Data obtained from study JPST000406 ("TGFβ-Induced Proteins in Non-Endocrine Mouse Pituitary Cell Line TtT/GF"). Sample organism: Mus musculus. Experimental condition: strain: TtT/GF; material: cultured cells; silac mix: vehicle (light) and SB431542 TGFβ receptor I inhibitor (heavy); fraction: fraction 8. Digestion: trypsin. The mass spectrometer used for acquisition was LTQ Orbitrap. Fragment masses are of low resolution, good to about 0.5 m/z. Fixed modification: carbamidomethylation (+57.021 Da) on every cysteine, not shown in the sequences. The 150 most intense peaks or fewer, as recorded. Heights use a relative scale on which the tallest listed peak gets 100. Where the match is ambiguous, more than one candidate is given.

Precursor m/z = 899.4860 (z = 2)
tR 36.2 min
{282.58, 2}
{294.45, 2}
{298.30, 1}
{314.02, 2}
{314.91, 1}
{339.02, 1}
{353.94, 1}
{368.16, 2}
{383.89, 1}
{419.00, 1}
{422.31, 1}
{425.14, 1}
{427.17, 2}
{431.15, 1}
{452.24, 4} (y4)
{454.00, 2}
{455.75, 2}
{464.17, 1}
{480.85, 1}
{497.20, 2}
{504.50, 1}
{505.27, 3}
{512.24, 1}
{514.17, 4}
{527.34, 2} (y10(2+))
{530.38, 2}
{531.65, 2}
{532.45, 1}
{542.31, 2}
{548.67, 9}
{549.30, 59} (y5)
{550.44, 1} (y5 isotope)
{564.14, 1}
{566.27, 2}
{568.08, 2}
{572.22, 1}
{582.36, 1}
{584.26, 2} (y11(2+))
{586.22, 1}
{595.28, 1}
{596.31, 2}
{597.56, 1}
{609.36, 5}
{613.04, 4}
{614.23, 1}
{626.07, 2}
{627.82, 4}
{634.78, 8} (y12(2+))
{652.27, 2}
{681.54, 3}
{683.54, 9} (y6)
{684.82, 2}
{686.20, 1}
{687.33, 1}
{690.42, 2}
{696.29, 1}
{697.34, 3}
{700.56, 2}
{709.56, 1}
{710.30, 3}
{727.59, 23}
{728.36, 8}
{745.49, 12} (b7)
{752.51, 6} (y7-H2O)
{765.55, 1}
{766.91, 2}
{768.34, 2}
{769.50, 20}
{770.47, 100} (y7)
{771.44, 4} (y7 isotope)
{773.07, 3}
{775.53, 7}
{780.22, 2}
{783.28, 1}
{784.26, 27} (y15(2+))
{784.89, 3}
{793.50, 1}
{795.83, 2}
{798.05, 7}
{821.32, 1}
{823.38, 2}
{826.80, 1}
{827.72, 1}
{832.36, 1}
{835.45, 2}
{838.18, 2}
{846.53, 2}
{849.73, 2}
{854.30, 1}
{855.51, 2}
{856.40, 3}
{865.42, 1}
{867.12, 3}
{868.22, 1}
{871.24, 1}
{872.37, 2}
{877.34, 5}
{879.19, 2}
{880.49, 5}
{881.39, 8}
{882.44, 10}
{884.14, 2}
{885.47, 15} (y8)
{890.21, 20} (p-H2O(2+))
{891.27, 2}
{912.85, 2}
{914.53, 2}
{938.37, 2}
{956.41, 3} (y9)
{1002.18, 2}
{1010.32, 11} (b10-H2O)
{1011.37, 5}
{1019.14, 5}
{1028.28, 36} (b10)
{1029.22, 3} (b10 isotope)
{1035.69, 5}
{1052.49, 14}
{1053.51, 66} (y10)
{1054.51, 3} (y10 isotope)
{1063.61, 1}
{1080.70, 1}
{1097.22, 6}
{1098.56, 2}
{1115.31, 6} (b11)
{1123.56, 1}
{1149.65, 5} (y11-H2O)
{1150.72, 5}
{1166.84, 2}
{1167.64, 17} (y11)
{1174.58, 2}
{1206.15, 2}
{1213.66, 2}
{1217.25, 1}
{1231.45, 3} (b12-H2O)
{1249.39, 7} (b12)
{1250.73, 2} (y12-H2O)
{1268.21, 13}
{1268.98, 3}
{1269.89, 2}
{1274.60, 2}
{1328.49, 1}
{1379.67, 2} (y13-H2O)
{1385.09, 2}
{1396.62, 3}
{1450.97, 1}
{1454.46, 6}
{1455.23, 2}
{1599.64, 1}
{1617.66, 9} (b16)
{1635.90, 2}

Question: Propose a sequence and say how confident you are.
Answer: VMLGETNPADSK[Label:13C(6)]PGTIR[Label:13C(6)] [99%]

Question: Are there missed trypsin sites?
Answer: Missed cleavages: none.

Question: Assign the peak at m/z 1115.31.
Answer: The peak at m/z 1115.31 comes from b11, that is, the first 11 residues (VMLGETNPADS), charge 1+.